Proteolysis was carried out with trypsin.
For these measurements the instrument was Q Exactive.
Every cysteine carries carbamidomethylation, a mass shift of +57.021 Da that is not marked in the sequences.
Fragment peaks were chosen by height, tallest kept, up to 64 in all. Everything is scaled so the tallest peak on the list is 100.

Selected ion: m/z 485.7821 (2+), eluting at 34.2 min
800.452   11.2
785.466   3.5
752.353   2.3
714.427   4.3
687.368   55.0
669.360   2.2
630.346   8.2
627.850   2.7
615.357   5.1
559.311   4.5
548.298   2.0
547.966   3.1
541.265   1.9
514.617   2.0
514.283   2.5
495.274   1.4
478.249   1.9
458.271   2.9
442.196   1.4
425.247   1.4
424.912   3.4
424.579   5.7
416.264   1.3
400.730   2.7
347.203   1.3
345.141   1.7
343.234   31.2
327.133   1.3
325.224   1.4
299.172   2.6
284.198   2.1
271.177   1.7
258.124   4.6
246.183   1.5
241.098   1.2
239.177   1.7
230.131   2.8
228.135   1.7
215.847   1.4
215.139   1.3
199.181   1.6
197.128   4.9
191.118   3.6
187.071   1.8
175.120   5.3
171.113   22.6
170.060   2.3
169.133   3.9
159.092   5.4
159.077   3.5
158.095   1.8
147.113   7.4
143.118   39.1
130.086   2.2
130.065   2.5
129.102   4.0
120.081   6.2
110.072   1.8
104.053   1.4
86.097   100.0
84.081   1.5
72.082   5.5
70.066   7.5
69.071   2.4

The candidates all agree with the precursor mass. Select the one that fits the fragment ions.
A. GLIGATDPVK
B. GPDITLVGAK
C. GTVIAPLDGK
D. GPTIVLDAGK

Final answer: A, GLIGATDPVK.

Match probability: 99%
Fragment matches: 86.10 = imm L/I | 687.37 = y7 | 143.12 = a2 | 343.23 = y3 | 171.11 = b2 | 800.45 = y8 | 630.35 = y6 | 70.07 = imm P | 147.11 = y1 | 72.08 = imm V | 197.13 = int(PV) | 559.31 = y5 | 129.10 = y1-H2O | 169.13 = int(PV-CO) | 400.73 = y8²⁺ | 130.09 = y1-NH3 | 669.36 = y7-H2O | 284.20 = b3 | 345.14 = int(GATD) | 84.08 = imm K-NH3 | 246.18 = y2 | 325.22 = y3-H2O